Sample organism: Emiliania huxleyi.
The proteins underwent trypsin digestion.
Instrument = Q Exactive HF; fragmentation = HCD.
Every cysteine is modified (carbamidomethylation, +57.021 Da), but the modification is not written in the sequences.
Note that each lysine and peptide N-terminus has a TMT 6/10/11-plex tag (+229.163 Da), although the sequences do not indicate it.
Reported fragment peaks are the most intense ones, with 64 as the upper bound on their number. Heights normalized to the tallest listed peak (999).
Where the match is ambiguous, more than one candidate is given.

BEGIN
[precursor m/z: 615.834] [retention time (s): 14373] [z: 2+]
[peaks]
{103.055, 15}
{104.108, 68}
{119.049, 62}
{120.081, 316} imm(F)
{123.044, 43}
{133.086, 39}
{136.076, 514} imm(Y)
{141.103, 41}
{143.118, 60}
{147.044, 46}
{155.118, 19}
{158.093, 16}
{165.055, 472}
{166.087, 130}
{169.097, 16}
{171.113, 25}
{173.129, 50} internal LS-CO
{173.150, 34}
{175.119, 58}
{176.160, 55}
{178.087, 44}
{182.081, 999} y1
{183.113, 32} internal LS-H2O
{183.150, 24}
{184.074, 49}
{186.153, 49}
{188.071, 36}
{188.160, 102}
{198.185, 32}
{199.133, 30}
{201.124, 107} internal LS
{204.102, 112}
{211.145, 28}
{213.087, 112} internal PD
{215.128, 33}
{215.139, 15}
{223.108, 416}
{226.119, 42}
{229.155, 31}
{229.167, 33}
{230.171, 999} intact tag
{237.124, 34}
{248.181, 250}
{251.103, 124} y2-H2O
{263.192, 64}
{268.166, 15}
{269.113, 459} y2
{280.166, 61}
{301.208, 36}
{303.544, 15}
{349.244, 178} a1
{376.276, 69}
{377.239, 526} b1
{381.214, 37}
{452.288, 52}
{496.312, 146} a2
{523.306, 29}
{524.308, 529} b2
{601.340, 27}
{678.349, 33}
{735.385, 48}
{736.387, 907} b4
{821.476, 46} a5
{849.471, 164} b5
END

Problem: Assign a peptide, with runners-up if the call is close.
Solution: FFPDLLSY 99%